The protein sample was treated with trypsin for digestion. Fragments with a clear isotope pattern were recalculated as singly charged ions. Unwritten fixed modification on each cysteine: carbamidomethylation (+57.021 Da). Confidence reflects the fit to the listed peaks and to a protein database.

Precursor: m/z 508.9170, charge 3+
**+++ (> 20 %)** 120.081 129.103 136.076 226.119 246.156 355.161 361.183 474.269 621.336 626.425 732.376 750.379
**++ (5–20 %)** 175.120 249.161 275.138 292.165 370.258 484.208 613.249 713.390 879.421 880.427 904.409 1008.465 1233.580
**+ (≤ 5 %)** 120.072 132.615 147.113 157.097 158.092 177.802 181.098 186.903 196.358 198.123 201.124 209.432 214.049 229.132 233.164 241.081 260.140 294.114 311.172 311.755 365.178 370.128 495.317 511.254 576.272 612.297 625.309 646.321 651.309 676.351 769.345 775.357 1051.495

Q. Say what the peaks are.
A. 175.120: y1 +R, 246.156: y2 +A, 361.183: y3 +D, 181.098: y3++, 474.269: y4 +L, 621.336: y5 +F, 311.172: y5++, 750.379: y6 +E, 879.421: y7 +E, 1008.465: y8 +E, 1233.580: y10 +PQ, 292.165: b2 +YK, 646.321: b5 +PQE, 775.357: b6 +E, 904.409: b7 +E, 158.092: y1-NH3, 229.132: y2-NH3, 275.138: b2-NH3, 198.123: int(PQ-CO), 226.119: int(PQ), 355.161: int(PQE), 484.208: int(PQEE), 613.249: int(PQEEE), 120.081: Imm-F, 136.076: Imm-Y, 880.427: y7 13C

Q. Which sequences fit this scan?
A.
- YKPQEEEFLDAR (prob. 99%)

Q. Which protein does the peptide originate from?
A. NKAP family protein CG6066 (LOC113501028, A0A7E5WCC0, Trichoplusia ni), residues 129 to 140.

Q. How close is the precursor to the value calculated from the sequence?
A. Theoretical m/z 508.9158; mass error +2.3 ppm.

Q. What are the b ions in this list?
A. b2, b5, b6 and b7.